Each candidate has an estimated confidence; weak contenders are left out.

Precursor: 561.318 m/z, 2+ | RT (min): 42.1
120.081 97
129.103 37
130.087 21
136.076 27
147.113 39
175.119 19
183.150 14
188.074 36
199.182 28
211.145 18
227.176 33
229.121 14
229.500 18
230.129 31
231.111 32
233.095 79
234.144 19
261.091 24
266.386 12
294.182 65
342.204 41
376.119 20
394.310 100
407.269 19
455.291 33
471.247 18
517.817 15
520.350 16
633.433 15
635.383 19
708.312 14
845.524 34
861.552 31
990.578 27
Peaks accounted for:
y1 147.113
y2 294.182
y3 407.269
y4 520.350
y5 633.433
y7 861.552
y8 990.578
b2 261.091
b3 376.119
y1-H2O 129.103
y1-NH3 130.087
a2 233.095
int. LL-CO 199.182
int. LL 227.176
int. DL 229.121
int. DLL 342.204
int. DLLI 455.291
int. EDLL 471.247
imm(F) 120.081
Proposed sequence: MEDLLIIFK (99%)
Modifications: none; Formula: C53H88N10O14S; Calculated mass: 1120.6202 Da; Share of listed intensity explained: 62%; Measured neutral mass: 1120.621 Da; Order not shown by the fragments: none

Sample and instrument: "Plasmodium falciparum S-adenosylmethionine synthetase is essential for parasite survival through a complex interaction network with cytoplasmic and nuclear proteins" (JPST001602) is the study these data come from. Experimental condition: organism: Plasmodium falciparum; strain: NF54; extract: streptavidin pull-down of biotinylated proteins; method: nanoLC-MS/MS Orbitrap Exploris 480 DDA positive mode. Enzyme: trypsin. How were the ions fragmented? By HCD.